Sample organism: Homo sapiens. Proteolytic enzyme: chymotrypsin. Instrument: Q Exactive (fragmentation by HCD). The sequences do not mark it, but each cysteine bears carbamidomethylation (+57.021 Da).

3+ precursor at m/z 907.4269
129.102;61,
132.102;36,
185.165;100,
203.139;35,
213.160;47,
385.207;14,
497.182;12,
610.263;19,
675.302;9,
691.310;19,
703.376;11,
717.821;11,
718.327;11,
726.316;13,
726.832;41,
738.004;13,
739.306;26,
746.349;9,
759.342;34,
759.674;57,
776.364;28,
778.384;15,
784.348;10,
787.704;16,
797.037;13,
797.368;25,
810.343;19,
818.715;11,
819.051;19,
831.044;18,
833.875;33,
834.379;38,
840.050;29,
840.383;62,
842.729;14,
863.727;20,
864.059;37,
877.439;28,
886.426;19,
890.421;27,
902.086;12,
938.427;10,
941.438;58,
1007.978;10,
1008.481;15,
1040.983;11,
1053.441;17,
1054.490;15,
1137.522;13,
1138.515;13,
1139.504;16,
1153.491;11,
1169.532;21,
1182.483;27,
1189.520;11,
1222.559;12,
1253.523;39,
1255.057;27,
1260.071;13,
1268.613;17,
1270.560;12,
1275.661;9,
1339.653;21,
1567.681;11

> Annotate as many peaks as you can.
m/z 132.102: y1 +L
m/z 203.139: y2 +A
m/z 941.438: y8
m/z 1268.613: y11 +VDI
m/z 1339.653: y12 +A
m/z 213.160: b2 +VL
m/z 385.207: b4 +GD
m/z 778.384: b7 +QQH
m/z 1053.441: b9 +CD
m/z 1182.483: b10 +E
m/z 1253.523: b11 +A
m/z 691.310: b12^2 +K
m/z 726.832: b13^2 +A
m/z 776.364: b14^2 +V
m/z 833.875: b15^2 +D
m/z 890.421: b16^2 +I
m/z 1138.515: b20^2
m/z 877.439: y8-CH4SO
m/z 1275.661: y12-CH4SO
m/z 717.821: b13-H2O^2
m/z 185.165: a2
m/z 497.182: int PHM(+15.99)D
m/z 610.263: int PHM(+15.99)DI
m/z 739.306: int PHM(+15.99)DIE
m/z 718.327: b13-H2O^2+i
m/z 834.379: b15^2+i

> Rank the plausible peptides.
VLGDQQHCDEAKAVDIPHM(+15.99)DIEAL (0.98)

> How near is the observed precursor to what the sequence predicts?
Error in ppm: +0.3 (calculated m/z 907.4267).

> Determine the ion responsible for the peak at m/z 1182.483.
The identity of the m/z 1182.483 peak is b10: the first 10 residues (VLGDQQHCDE), charge 1+.

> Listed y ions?
y1, y2, y8, y11 and y12.

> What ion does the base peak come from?
That peak, m/z 185.165, is a2: the first 2 residues (VL), charge 1+, minus CO.